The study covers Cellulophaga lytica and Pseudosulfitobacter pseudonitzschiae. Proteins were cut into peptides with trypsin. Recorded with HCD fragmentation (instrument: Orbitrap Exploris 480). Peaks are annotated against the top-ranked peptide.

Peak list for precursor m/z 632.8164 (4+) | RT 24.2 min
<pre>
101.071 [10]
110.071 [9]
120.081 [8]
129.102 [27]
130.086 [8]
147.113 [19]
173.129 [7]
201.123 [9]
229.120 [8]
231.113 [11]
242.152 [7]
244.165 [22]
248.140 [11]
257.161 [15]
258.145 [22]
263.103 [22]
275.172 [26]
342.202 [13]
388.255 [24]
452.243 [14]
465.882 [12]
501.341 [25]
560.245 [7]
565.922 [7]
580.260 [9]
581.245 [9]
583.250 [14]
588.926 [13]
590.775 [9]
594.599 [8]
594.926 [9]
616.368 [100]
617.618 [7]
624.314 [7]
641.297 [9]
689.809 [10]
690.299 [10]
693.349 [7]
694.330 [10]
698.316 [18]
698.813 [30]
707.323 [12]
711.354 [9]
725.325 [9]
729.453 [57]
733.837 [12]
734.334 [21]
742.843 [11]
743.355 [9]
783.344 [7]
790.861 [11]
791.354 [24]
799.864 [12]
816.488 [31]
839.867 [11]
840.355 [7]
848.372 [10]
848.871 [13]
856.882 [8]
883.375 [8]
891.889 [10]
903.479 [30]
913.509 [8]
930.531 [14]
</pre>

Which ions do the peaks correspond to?
147.113 (y1), 275.172 (y2), 388.255 (y3), 501.341 (y4), 616.368 (y5), 729.453 (y6), 816.488 (y7), 930.531 (y8), 711.354 (b6), 707.323 (b12^2), 742.843 (b13^2), 799.864 (b14^2), 856.882 (b15^2), 129.102 (y1-H2O), 130.086 (y1-NH3), 257.161 (y2-H2O), 258.145 (y2-NH3), 913.509 (y8-NH3), 580.260 (b5-H2O), 581.245 (b5-NH3), 693.349 (b6-H2O), 694.330 (b6-NH3), 590.775 (b10-NH3^2), 641.297 (b11-NH3^2), 698.316 (b12-H2O^2), 698.813 (b12-NH3^2), 733.837 (b13-H2O^2), 734.334 (b13-NH3^2), 790.861 (b14-H2O^2), 791.354 (b14-NH3^2), 848.372 (b15-NH3^2), 891.889 (b16-NH3^2), 101.071 (a1), 248.140 (a2), 173.129 (int SL-CO), 201.123 (int SL), 229.120 (int LD), 242.152 (int IQ), 342.202 (int LDL), 110.071 (immonium H), 120.081 (immonium F), 848.871 (b15-NH3^2 iso1)

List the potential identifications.
1. QFANHLKDENTDANNSLDLIQK - near certain, 99%